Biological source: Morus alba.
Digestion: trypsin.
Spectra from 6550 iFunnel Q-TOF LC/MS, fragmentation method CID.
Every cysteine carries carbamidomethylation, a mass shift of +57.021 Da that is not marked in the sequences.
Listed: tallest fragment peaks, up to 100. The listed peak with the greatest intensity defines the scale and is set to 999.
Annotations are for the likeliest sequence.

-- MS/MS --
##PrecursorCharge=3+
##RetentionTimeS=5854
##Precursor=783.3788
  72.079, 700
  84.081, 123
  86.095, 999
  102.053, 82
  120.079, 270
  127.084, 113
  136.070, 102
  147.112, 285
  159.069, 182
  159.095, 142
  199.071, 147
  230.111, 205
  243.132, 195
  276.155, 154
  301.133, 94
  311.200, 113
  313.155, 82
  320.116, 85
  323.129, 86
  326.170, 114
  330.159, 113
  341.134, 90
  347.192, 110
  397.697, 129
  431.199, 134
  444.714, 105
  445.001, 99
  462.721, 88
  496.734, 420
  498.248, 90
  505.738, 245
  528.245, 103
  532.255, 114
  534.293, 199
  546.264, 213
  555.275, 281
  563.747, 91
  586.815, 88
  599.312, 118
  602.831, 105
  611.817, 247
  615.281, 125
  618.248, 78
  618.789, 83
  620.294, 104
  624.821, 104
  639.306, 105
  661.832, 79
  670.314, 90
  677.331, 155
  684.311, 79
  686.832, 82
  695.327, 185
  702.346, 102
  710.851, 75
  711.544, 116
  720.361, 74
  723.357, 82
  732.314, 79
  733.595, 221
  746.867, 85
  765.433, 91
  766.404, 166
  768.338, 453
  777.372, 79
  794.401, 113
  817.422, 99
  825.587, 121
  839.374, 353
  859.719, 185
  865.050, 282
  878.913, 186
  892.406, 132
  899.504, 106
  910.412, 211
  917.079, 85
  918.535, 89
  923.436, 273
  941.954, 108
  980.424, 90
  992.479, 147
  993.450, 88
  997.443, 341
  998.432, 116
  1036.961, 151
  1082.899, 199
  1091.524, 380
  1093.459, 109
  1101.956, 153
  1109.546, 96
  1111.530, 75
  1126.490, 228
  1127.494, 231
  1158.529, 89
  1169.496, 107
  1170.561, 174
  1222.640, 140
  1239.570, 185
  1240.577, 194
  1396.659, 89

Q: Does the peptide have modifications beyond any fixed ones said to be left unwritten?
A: The answer is no.

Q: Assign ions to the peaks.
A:
* 147.112 = y1
* 276.155 = y2
* 347.192 = y3
* 768.338 = y6
* 839.374 = y7
* 910.412 = y8
* 997.443 = y9
* 1126.490 = y10
* 563.747 = y10++
* 1239.570 = y11
* 620.294 = y11++
* 695.327 = b6
* 794.401 = b7
* 923.436 = b8
* 505.738 = b9++
* 1109.546 = b10
* 555.275 = b10++
* 1222.640 = b11
* 611.817 = b11++
* 892.406 = y8-H2O
* 980.424 = y9-NH3
* 677.331 = b6-H2O
* 496.734 = b9-H2O++
* 1091.524 = b10-H2O
* 546.264 = b10-H2O++
* 710.851 = b13-H2O++
* 102.053 = a1
* 766.404 = a7
* 777.372 = p-H2O+++
* 230.111 = int SAA
* 243.132 = int LE
* 72.079 = imm V
* 84.081 = imm K-NH3
* 86.095 = imm L/I
* 1127.494 = y10 M+1
* 1240.577 = y11 M+1

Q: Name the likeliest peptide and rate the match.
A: EHDLSLVESVLESAAEEYAEK 0.99